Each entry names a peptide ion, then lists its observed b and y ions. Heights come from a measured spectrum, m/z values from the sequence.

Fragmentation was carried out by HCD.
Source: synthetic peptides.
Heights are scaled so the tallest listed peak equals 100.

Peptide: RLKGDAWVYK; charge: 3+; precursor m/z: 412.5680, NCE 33
147.113 95 y1
228.158 11 b4²⁺
270.192 23 b2
285.672 37 b5²⁺
310.176 100 y2
321.190 7 b6²⁺
398.287 26 b3
409.245 35 y3
414.230 43 b7²⁺
455.309 25 b4
463.764 20 b8²⁺
570.336 67 b5
595.324 17 y4
641.373 36 b6
666.361 14 y5
827.452 49 b7
838.409 7 y7
926.521 19 b8

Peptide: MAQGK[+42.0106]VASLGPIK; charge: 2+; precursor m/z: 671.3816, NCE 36
147.113 36 y1
203.085 26 b2
260.197 9 y2
331.143 16 b3
357.250 46 y3
388.165 4 b4
414.271 98 y4
527.355 32 y5
558.270 4 b5
614.387 56 y6
685.424 100 y7
784.493 78 y8
954.598 20 y9
985.514 3 b10
1011.620 73 y10
1139.678 4 y11
1210.715 4 y12

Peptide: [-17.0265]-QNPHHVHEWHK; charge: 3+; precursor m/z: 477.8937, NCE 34
147.113 67 y1
226.082 33 b2
284.172 35 y2
323.135 7 b3
368.680 43 y5²⁺
417.194 29 b7²⁺
418.214 16 y6²⁺
460.194 56 b4
470.251 33 y3
481.715 33 b8²⁺
486.744 65 y7²⁺
555.273 41 y8²⁺
574.755 9 b9²⁺
597.253 100 b5
599.294 38 y4
603.799 29 y9²⁺
643.284 17 b10²⁺
696.321 66 b6
736.353 48 y5
833.380 13 b7
835.421 23 y6
962.423 35 b8
972.480 21 y7
1148.502 29 b9

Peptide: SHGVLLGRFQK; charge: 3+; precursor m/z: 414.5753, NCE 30
147.113 19 y1
225.098 100 b2
282.120 24 b3
374.727 12 y6²⁺
381.188 36 b4
410.743 6 b8²⁺
422.240 2 y3
431.269 29 y7²⁺
480.803 4 y8²⁺
484.277 3 b9²⁺
494.272 30 b5
509.314 46 y9²⁺
548.307 5 b10²⁺
577.843 4 y10²⁺
578.341 4 y4
607.356 3 b6
635.362 57 y5
748.446 49 y6
861.531 25 y7

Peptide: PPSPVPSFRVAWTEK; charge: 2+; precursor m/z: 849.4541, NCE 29
147.113 21 y1
195.113 14 b2
282.145 50 b3
377.203 12 y3
478.266 27 b5
563.282 8 y4
610.825 28 y10²⁺
634.320 10 y5
661.356 9 b12²⁺
708.885 41 y12²⁺
711.880 11 b13²⁺
752.401 34 y13²⁺
776.401 36 b14²⁺
800.928 91 y14²⁺
1135.626 8 b11
1220.642 100 y10
1319.711 11 y11
1416.763 56 y12
1503.795 29 y13
1600.848 13 y14

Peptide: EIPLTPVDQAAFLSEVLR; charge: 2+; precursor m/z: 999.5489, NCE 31
175.119 6 y1
243.134 11 b2
288.203 4 y2
340.187 10 b3
387.271 5 y3
453.271 5 b4
516.314 4 y4
554.318 10 b5
603.346 16 y5
716.430 12 y6
722.893 42 y13²⁺
773.417 22 y14²⁺
863.499 18 y7
865.467 2 b8
878.486 40 y16²⁺
934.536 24 y8
1005.573 20 y9
1133.631 24 y10
1248.658 21 y11
1347.727 6 y12
1444.779 100 y13
1545.827 9 y14
1658.911 2 y15
1755.964 1 y16

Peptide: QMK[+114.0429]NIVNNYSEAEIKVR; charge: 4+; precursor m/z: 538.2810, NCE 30
175.119 16 y1
258.187 5 y4²⁺
260.106 4 b2
274.187 13 y2
358.227 8 y6²⁺
365.189 4 b5²⁺
402.282 24 y3
422.748 14 y7²⁺
466.264 50 y8²⁺
502.244 5 b3
515.366 25 y4
547.796 51 y9²⁺
604.817 36 y10²⁺
610.298 12 b9²⁺
616.287 5 b4
631.006 3 y15³⁺
644.409 20 y5
653.814 32 b10²⁺
661.839 100 y11²⁺
711.373 45 y12²⁺
715.446 43 y6
729.371 16 b5
828.440 3 b6
844.489 26 y7
931.521 69 y8
1094.584 16 y9

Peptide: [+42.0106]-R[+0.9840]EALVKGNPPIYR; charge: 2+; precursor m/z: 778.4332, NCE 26
175.119 15 y1
200.103 16 b1
329.146 5 b2
338.182 12 y2
400.183 56 b3
472.769 4 y8²⁺
513.267 63 b4
522.303 7 y9²⁺
548.319 5 y4
578.846 17 y10²⁺
612.335 20 b5
614.364 32 y11²⁺
645.372 62 y5
678.885 39 y12²⁺
759.415 6 y6
816.436 100 y7
911.495 32 b8
944.531 60 y8
1043.600 36 y9
1156.684 14 y10
1227.721 5 y11
1356.763 12 y12

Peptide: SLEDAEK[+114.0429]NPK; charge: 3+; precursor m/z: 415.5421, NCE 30
147.113 21 y1
201.123 70 b2
244.166 100 y2
330.166 5 b3
358.208 67 y3
365.198 6 y5²⁺
400.717 19 y6²⁺
445.193 5 b4
458.230 9 y7²⁺
516.230 4 b5
522.751 9 y8²⁺
579.293 2 y9²⁺
600.346 67 y4
729.389 38 y5
800.426 39 y6
915.453 23 y7
1044.496 3 y8

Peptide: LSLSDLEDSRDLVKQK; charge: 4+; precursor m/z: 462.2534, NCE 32
138.089 2 y2²⁺
147.113 12 y1
201.123 80 b2
275.171 26 y2
308.213 2 y5²⁺
325.198 6 y8³⁺
401.239 2 b4
403.266 20 y3
444.249 3 y11³⁺
487.293 35 y8²⁺
502.335 5 y4
511.602 3 y13³⁺
516.266 5 b5
544.807 24 y9²⁺
609.328 34 y10²⁺
615.419 4 y5
665.870 39 y11²⁺
723.383 32 y12²⁺
730.446 1 y6
758.393 14 b7
766.899 100 y13²⁺
823.441 1 y14²⁺
973.579 2 y8
1088.606 1 y9

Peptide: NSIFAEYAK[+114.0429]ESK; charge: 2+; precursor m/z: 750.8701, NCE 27
147.113 3 y1
202.082 23 b2
234.145 6 y2
315.166 46 b3
363.187 7 y3
462.235 7 b4
520.256 2 y8²⁺
533.272 3 b5
593.791 8 y9²⁺
605.325 12 y4
650.333 9 y10²⁺
662.314 3 b6
676.362 17 y5
693.849 7 y11²⁺
825.378 2 b7
839.426 28 y6
896.415 2 b8
968.468 35 y7
1039.505 63 y8
1138.553 2 b9
1186.574 100 y9
1267.595 1 b10
1299.658 10 y10
1354.627 1 b11

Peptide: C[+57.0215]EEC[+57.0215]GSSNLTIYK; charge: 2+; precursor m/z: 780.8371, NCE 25
147.113 16 y1
290.081 84 b2
310.176 66 y2
419.123 76 b3
423.260 22 y3
524.308 35 y4
579.154 23 b4
636.175 3 b5
723.207 4 b6
751.435 9 y6
838.467 33 y7
924.282 4 b8
925.499 22 y8
982.520 100 y9
1037.366 6 b9
1142.551 96 y10
1251.498 6 b11
1271.594 97 y11

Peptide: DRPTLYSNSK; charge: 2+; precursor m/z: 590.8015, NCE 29
147.113 15 y1
234.145 21 y2
272.135 16 b2
348.188 6 y3
373.695 1 b6²⁺
417.211 3 b7²⁺
435.220 11 y4
455.237 5 y8²⁺
470.236 2 b4
474.233 1 b8²⁺
517.749 4 b9²⁺
533.288 100 y9²⁺
583.320 14 b5
598.283 7 y5
711.367 2 y6
746.383 18 b6
833.415 11 b7
909.468 18 y8
947.458 18 b8
1034.490 10 b9

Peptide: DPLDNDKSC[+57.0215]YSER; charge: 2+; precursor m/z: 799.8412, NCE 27
175.119 3 y1
213.087 3 b2
326.171 4 b3
441.198 5 b4
554.257 2 y4
555.241 2 b5
579.746 5 y9²⁺
637.259 7 y10²⁺
670.268 3 b6
693.801 10 y11²⁺
714.288 3 y5
742.328 100 y12²⁺
798.363 2 b7
801.320 8 y6
929.415 5 y7
1044.442 2 y8
1158.484 5 y9
1273.511 7 y10
1386.595 2 y11